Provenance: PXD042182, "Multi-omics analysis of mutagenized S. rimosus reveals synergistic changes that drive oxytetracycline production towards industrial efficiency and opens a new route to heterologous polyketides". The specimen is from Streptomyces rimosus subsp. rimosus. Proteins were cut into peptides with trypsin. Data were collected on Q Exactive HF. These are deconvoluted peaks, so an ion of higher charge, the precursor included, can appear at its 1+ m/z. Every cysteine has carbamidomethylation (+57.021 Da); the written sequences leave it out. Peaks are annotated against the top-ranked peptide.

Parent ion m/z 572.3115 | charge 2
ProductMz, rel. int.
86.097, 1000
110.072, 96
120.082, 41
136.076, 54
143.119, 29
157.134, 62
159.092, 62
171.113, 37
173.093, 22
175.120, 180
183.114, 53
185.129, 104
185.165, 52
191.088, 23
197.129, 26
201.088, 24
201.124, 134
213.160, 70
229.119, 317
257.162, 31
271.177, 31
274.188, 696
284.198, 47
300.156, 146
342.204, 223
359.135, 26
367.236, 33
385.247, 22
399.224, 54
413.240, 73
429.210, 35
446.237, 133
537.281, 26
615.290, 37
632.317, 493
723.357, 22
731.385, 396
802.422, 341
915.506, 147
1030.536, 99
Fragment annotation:
  175.120 y1
  274.188 y2
  446.237 y4
  632.317 y5
  731.385 y6
  802.422 y7
  915.506 y8
  1030.536 y9
  229.119 b2
  342.204 b3
  413.240 b4
  257.162 y2-NH3
  429.210 y4-NH3
  615.290 y5-NH3
  201.124 a2
  385.247 a4
  143.119 int. AV-CO
  157.134 int. LA-CO
  171.113 int. AV
  185.129 int. LA
  284.198 int. LAV
  300.156 int. DLA
  359.135 int. WGD
  399.224 int. DLAV
  86.097 imm. L/I
  159.092 imm. W
Possible sequences: {"LDLAVWGDVR": "firm, 99%"}
Calculated monoisotopic mass: 1142.6084 Da
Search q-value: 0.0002
Measured neutral mass: 1142.608 Da